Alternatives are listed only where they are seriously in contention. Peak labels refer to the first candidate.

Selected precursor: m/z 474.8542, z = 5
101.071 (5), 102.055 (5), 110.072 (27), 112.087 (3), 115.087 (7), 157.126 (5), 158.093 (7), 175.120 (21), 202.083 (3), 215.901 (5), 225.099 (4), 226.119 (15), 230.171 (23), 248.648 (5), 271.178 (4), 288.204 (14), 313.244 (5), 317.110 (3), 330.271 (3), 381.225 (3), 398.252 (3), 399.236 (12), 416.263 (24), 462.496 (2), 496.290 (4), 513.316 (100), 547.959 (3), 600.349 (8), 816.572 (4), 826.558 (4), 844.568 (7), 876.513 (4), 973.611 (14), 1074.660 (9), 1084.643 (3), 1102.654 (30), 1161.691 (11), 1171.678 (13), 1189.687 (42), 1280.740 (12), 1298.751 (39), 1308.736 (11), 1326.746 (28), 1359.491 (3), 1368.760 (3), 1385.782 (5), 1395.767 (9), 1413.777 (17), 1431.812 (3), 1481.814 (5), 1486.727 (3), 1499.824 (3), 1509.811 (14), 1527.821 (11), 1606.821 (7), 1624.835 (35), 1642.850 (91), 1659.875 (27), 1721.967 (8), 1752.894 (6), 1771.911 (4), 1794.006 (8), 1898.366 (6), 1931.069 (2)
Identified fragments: [(101.07, "Imm-Q"), (102.06, "a1"), (110.07, "Imm-H"), (112.09, "Imm-R-NH3"), (158.09, "y1-NH3"), (175.12, "y1"), (202.08, "internal SN"), (225.10, "internal SH"), (226.12, "internal PQ"), (230.17, "whole tag"), (248.65, "y4-NH3 2+"), (271.18, "y2-NH3"), (288.20, "y2"), (317.11, "internal SND"), (398.25, "y3-H2O"), (399.24, "y3-NH3"), (416.26, "y3"), (496.29, "y4-NH3"), (513.32, "y4"), (600.35, "y5"), (816.57, "a3"), (826.56, "b3-H2O"), (844.57, "b3"), (973.61, "b4"), (1074.66, "a5"), (1084.64, "b5-H2O"), (1102.65, "b5"), (1161.69, "a6"), (1171.68, "b6-H2O"), (1189.69, "b6"), (1298.75, "a7"), (1308.74, "b7-H2O"), (1326.75, "b7"), (1385.78, "a8"), (1395.77, "b8-H2O"), (1413.78, "b8"), (1499.82, "a9"), (1509.81, "b9-H2O"), (1527.82, "b9"), (1624.84, "b10-H2O"), (1642.85, "b10"), (1752.89, "b11-H2O")]
Peptide call: EK[TMT6plex]K[TMT6plex]EESHSNDQSPQIR
Match probability: 0.99
Runners-up: none
Precursor error: +0.2 ppm | Share of listed intensity explained: 84% | Bond coverage: 13 of 15 | From protein: Echinoderm microtubule-associated protein-like 4 (EML4, Q9HC35) | Protein's organism: Homo sapiens | Observed mass: 2369.235 Da

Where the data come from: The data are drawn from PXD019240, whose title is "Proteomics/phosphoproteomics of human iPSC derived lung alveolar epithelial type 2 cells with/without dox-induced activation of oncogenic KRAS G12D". This sample is of Homo sapiens origin. Recorded for this sample: strain: iPSC line with NKX2-1 GFP and SFTPC tdTomato reporters; material: iPSC-derived alveolar epithelial type 2 cells; genotype: doxycycline-inducible KRAS G12D in AAVS1; extract: whole proteome; tmt mix: doxycycline vs vehicle. The peptides come from proteins digested with trypsin. Measurements were performed with Q Exactive HF-X as the instrument. Fragment m/z values are singly charged equivalents where a charge could be assigned, and as recorded otherwise.